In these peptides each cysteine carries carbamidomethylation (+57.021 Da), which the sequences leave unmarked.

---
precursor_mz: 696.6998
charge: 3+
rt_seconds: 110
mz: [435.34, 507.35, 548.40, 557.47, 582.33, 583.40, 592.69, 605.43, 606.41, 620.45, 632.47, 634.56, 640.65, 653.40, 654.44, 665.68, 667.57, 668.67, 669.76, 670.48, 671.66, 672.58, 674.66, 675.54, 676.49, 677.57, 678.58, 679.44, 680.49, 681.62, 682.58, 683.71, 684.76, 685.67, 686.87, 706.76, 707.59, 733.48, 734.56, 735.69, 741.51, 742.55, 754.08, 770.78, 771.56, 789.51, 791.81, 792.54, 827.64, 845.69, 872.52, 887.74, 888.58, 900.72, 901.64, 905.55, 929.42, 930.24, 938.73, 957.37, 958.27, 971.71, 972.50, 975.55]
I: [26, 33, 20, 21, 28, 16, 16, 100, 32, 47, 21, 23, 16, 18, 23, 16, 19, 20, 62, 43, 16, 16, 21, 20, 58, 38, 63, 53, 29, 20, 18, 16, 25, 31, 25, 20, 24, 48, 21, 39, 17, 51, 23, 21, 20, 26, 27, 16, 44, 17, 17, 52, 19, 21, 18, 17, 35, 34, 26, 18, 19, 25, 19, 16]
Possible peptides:
1. GADAPGIAMTDGEILAGIFLR (prob. 90%)
PTMs: none
Theoretical neutral mass: 2087.0721 Da
Mass error: +2.6 ppm
Bond coverage: 8 of 20
Fragment annotation: 435.34 [y3], 548.40 [y4], 582.33 [b7], 605.43 [y5], 606.41 [y5 iso1], 653.40 [b8], 676.49 [y6], 733.48 [b16-H2O++], 742.55 [b16++], 754.08 [y14++], 789.51 [y7], 827.64 [b18++], 887.74 [y17++]

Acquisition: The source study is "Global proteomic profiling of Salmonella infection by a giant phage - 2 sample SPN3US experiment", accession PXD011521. The peptides result from digestion with trypsin. The measurements were made on LTQ Orbitrap Velos. Low-resolution MS/MS; allow 0.5 m/z on fragment masses.